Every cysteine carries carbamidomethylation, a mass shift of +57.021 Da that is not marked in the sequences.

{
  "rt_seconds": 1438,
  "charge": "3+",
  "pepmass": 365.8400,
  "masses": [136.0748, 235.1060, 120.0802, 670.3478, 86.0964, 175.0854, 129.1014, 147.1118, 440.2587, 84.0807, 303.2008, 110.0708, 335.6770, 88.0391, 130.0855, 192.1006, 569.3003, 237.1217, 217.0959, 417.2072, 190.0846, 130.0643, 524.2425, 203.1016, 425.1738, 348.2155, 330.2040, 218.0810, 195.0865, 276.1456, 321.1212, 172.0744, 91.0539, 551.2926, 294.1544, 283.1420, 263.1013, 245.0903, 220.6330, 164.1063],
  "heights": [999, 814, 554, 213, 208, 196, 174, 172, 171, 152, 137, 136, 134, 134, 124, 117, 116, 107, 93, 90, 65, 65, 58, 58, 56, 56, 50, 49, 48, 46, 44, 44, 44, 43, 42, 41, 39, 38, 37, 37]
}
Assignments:
84.0807 → immonium K-NH3
88.0391 → a1+
110.0708 → immonium H
120.0802 → immonium F
129.1014 → y1-H2O+
130.0855 → y1-NH3+
136.0748 → immonium Y
147.1118 → y1+
195.0865 → int(HG)
220.6330 → y4++
235.1060 → a2+
245.0903 → b2-H2O+
263.1013 → b2+
276.1456 → y5-H2O++
294.1544 → int(HGV)
303.2008 → y3+
335.6770 → y6++
417.2072 → y7++
425.1738 → int(TEHG)
440.2587 → y4+
551.2926 → y5-H2O+
569.3003 → y5+
670.3478 → y6+
Peptide candidates:
1. DFYTEHGVK 99%
Elemental formula: C50H70N12O16
Precursor mass error: -4.7 ppm
Intensity explained: 77%
Backbone bonds with an ion: 6 of 8
Neutral mass: 1094.498 Da
Peptide ends: one end was not made by the enzyme
Stretches of unproven order: D1-F2, G7-V8

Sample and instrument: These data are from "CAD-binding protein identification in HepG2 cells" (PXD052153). Sampled organism(s): Homo sapiens. Anti-FLAG M2 agarose pull-down of FLAG-CAD from HepG2 cells, washed in ammonium bicarbonate, on-bead DTT/IAA reduction-alkylation and trypsin digestion, C18 cleanup; LC-MS/MS on Q Exactive. Sample details: strain: HepG2; material: cell lysate; genotype: stable expression of FLAG-tagged CAD; treatment: pull-down with bait FLAG-CAD; extract: anti-FLAG M2 affinity purification, on-bead tryptic digest. Proteins were cut into peptides with trypsin. MS/MS on Q Exactive, fragmentation by HCD.